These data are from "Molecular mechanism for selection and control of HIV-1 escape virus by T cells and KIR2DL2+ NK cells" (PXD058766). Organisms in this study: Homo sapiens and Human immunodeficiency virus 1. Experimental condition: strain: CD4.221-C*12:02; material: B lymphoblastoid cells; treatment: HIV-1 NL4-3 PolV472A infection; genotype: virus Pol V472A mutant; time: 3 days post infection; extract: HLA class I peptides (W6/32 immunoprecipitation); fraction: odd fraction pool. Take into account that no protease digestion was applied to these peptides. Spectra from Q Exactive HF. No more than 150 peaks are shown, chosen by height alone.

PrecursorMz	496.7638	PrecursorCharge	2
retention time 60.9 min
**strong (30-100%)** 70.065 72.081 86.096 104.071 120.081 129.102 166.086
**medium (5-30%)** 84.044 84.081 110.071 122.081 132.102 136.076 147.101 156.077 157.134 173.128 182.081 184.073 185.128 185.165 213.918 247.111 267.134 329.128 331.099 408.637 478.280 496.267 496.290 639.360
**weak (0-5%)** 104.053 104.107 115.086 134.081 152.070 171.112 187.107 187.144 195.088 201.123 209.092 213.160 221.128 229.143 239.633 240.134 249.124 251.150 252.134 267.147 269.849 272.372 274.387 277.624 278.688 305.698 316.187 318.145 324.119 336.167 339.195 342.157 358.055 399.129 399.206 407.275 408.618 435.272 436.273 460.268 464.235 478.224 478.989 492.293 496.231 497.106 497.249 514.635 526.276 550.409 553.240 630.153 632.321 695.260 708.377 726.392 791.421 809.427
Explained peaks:
mz,ion
166.086,y1 +F
267.134,y2 +T
185.128,b2 +LA
435.272,b4 +IH
492.293,b5 +G
639.360,b6 +F
726.392,b7 +S
249.124,y2-H2O
708.377,b7-H2O
809.427,b8-H2O
157.134,a2
407.275,a4
342.157,internal HGF
86.096,imm. L/I
110.071,imm. H
120.081,imm. F
436.273,b4 13C
Interpretation: LAIHGFSTF - 99%
Error: +0.3 ppm
Intensity explained: 38%
Cleavages seen: 6 of 8
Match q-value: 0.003
Protein match: G-protein coupled receptor 55 (GPR55, Q9Y2T6)